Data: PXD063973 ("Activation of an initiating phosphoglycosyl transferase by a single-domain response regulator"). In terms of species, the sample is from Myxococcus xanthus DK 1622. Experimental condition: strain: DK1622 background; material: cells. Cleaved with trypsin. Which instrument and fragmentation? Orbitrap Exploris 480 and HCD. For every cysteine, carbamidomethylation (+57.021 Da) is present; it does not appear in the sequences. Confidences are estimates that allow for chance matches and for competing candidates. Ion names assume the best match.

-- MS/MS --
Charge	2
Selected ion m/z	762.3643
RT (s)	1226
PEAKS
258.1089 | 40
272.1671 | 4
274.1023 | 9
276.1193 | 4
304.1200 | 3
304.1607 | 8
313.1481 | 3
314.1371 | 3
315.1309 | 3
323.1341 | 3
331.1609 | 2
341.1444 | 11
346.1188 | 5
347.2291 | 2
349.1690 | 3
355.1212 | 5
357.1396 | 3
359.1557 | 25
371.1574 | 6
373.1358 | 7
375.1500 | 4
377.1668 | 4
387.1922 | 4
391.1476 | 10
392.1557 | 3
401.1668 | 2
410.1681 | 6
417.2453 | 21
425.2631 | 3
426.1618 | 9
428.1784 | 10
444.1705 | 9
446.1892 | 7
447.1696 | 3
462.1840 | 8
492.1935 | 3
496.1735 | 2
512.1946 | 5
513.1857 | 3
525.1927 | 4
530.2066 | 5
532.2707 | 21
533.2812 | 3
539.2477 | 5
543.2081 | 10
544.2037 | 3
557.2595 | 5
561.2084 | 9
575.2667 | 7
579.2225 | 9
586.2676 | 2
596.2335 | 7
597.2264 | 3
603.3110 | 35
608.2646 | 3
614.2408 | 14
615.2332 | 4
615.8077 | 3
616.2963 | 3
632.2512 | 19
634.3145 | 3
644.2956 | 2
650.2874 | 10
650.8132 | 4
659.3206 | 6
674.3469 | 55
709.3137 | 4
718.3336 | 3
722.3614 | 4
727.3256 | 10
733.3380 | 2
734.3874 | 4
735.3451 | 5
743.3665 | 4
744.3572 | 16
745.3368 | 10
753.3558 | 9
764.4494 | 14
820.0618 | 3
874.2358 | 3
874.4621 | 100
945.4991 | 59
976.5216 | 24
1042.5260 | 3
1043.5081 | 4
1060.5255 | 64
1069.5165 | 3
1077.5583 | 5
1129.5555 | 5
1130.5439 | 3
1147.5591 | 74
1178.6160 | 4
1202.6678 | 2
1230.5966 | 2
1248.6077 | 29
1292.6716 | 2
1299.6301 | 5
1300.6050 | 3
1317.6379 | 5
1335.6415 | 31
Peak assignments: y2+ = 304.1607, y3+ = 417.2453, y4+ = 532.2707, y5+ = 603.3110, y6+ = 674.3469, y8+ = 874.4621, y9+ = 945.4991, y10+ = 1060.5255, y11+ = 1147.5591, y12+ = 1248.6077, y13+ = 1335.6415, b3+ = 276.1193, b4+ = 377.1668, b6+ = 579.2225, y7-H2O+ = 743.3665, y7-NH3+ = 744.3572, y10-NH3+ = 1043.5081, y11-H2O+ = 1129.5555, y12-H2O+ = 1230.5966, y12-H2O++ = 615.8077, y12-NH3++ = 616.2963, y13-H2O+ = 1317.6379, y13-H2O++ = 659.3206, b3-H2O+ = 258.1089, b4-H2O+ = 359.1557, b5-H2O+ = 446.1892, b7-H2O+ = 632.2512, b8-H2O+ = 745.3368, a4+ = 349.1690, p-H2O++ = 753.3558, internal-SDA = 274.1023, internal-TSDA = 375.1500, internal-STSD = 391.1476
Best match: STSTSDALSAADLER, high
Formula: C60H102N18O28 | Precursor mass error: +1.9 ppm | Bonds covered: 11 of 14 | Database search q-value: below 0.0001 | From protein: Uncharacterized protein (MXAN_0144, Q1DFZ6) | Position in protein: 2-16 | Species: Myxococcus xanthus | Order not fixed by the main ion series: S1-T2, L8-S9, E14-R15